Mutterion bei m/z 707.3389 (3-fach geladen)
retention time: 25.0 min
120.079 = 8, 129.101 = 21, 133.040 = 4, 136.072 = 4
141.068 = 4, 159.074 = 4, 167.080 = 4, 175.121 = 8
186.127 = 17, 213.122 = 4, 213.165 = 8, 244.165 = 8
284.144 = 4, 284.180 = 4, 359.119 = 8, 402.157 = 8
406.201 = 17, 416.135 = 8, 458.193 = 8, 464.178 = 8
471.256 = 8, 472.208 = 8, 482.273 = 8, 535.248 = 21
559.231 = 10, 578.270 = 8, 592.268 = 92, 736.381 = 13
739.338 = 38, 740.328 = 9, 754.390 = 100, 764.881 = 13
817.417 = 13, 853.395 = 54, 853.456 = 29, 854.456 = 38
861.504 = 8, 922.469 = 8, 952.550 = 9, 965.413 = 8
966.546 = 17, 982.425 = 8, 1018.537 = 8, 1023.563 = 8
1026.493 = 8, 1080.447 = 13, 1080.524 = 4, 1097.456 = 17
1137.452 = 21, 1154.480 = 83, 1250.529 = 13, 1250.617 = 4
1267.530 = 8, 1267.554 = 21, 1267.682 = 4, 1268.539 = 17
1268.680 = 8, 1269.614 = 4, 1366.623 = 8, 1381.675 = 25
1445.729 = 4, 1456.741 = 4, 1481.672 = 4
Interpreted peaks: b7 (754.39); y6 (592.27); y11 (1154.48); y7 (739.34); b8 (853.46); b13 (1381.68); y5 (535.25); y11-NH3 (1137.45); y12 (1267.55); y4 (406.20); b9 (966.55); y10 (1097.46); b7-H2O (736.38); b14 2+ (764.88); y12-NH3 (1250.53); Imm-F (120.08); y1 (175.12); int. DEN (359.12); int. PWVV (482.27); y9 (982.43); b10 (1023.56); y13 (1366.62); b12-NH3 (1250.62); a2 (159.07)
Likeliest peptide: DAGKPWVVIGDENFGEGSSR
ID confidence: 99%
Mods: none
Precursor mass error: -1.0 ppm
Matched intensity: 60%
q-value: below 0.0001
Measured neutral mass: 2118.995 Da
Order not fixed by the main ion series: D1-V7, E12-N13, G17-S19

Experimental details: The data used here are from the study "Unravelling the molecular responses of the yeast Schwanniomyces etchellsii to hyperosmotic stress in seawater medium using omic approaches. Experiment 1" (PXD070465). Sample conditions: organism: Schwanniomyces etchellsii; strain: CECT 11406; material: yeast cells. Peptides were produced with trypsin as the protease. The mass spectrometer was TripleTOF 6600+.